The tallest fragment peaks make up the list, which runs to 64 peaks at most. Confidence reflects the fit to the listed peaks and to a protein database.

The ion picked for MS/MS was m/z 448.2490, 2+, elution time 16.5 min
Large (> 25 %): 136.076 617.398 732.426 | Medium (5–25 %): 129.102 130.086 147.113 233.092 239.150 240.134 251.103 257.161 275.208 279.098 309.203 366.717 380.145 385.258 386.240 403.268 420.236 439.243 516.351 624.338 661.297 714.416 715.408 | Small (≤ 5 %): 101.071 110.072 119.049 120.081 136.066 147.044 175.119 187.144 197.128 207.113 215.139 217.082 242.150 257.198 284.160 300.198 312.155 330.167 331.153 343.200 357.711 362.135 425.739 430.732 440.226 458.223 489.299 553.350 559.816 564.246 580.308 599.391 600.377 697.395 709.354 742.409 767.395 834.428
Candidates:
1) YDTIQKK, probability 99%
Mods: none
Mass error: +2.6 ppm
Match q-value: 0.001
Source protein: Alanine--glyoxylate transaminase (Amuc_0703, B2UQ05)
Organism: Akkermansia muciniphila
Marked peaks:
mz,ion
147.113,y1
275.208,y2
403.268,y3
516.351,y4
617.398,y5
309.203,y5++
732.426,y6
366.717,y6++
279.098,b2
380.145,b3
129.102,y1-H2O
130.086,y1-NH3
257.198,y2-H2O
385.258,y3-H2O
386.240,y3-NH3
599.391,y5-H2O
600.377,y5-NH3
300.198,y5-H2O++
714.416,y6-H2O
357.711,y6-H2O++
362.135,b3-H2O
251.103,a2
439.243,prec-H2O++
187.144,internal-TI-CO
197.128,internal-TI-H2O
215.139,internal-TI
217.082,internal-DT
242.150,internal-IQ
257.161,internal-QK
312.155,internal-DTI-H2O
330.167,internal-DTI
343.200,internal-TIQ
458.223,internal-DTIQ
101.071,immonium Q
136.076,immonium Y

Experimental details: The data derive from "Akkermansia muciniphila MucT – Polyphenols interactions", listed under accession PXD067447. Derived from Akkermansia muciniphila ATCC BAA-835. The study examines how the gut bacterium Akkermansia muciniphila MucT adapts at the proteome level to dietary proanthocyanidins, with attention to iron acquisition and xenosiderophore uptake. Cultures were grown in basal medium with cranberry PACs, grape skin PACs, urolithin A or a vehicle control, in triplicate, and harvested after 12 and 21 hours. Sample conditions: strain: MucT (ATCC BAA-835); material: cells; medium: basal medium; treatment: vehicle control; time: 21 h. Digest: trypsin. The peptide ions were fragmented by HCD; the mass spectrometer was Orbitrap Exploris 480.